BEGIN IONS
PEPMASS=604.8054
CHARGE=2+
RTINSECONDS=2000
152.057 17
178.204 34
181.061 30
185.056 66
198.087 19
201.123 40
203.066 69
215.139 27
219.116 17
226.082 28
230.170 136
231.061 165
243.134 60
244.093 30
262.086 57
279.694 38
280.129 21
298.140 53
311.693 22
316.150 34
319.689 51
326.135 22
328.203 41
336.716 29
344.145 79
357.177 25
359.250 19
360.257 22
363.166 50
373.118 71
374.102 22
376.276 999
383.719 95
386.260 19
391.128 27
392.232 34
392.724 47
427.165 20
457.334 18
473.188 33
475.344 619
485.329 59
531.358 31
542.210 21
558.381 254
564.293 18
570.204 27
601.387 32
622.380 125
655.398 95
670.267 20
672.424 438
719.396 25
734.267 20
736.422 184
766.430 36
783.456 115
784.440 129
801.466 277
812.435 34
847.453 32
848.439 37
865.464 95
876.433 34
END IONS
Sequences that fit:
  DDIENM(+15.99)VK(+229.16) | 0.99
Modified residues: oxidation on M6 and a TMT 6/10/11-plex tag on K8
Chemical formula: C47[13C]4H86N11[15N]O19S
Error: +0.4 ppm
Matched intensity: 74%
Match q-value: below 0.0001
Species: Mus musculus
Order not fixed by the main ion series: none
Labelled peaks: 376.276 is y1, 475.344 is y2, 622.380 is y3, 736.422 is y4, 865.464 is y5, 231.061 is b2, 344.145 is b3, 473.188 is b4, 734.267 is b6, 359.250 is y1-17, 457.334 is y2-18, 558.381 is y3-64, 672.424 is y4-64, 719.396 is y4-17, 801.466 is y5-64, 847.453 is y5-18, 848.439 is y5-17, 326.135 is b3-18, 570.204 is b5-17, 670.267 is b6-64, 203.066 is a2, 316.150 is a3, 215.139 is int(IE-28), 226.082 is int(EN-18), 243.134 is int(IE), 244.093 is int(EN), 262.086 is int(NM(+15.99)), 357.177 is int(IEN), 373.118 is int(ENM(+15.99)-18), 391.128 is int(ENM(+15.99)), 230.170 is intact tag

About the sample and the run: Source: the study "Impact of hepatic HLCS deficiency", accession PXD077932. The specimen is from Mus musculus. Experimental condition: run type: fraction series; material: liver; genotype: Hlcs floxed; time: 24 h fasted; tmt mix: eGFP-injected control and iCre-injected Hlcs liver knockout; fraction: 20. Proteins were digested with trypsin. Mass spectrometer: Orbitrap Fusion Lumos. Fragmentation method: HCD.